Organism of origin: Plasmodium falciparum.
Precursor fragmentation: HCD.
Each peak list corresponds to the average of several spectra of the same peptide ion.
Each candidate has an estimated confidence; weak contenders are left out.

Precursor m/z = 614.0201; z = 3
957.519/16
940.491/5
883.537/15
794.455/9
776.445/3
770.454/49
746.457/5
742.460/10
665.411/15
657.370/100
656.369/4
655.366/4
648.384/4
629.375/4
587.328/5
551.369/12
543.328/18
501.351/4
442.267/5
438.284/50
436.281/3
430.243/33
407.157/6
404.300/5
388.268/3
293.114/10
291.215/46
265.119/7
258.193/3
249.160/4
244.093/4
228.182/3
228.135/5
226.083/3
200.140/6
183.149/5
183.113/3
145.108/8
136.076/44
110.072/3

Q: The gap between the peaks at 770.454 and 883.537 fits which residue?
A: The interval measures 113.083 and matches leucine or isoleucine (L/I), residue mass 113.084.

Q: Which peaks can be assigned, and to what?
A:
- 291.215: y1
- 438.284: y2
- 551.369: y3
- 665.411: y4
- 794.455: y5
- 957.519: y6
- 258.193: b1
- 430.243: b3
- 543.328: b4
- 657.370: b5
- 770.454: b6
- 883.537: b7
- 648.384: y4-NH3
- 776.445: y5-H2O
- 940.491: y6-NH3
- 629.375: a5
- 742.460: a6
- 200.140: int(IN-CO)
- 226.083: int(EN-H2O)
- 228.135: int(IN)
- 244.093: int(EN)
- 265.119: int(YE-CO)
- 293.114: int(YE)
- 407.157: int(YEN)
- 136.076: Imm-Y
- 145.108: whole tag

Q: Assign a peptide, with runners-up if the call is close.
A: (itraq4)-IGDINIIYENLFK(itraq4) [0.99]

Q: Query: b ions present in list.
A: b1, b3, b4, b5, b6 and b7.

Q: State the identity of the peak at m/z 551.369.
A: The peak at m/z 551.369 is assigned to y3, which represents the last 3 residues (LFK), charge 1+.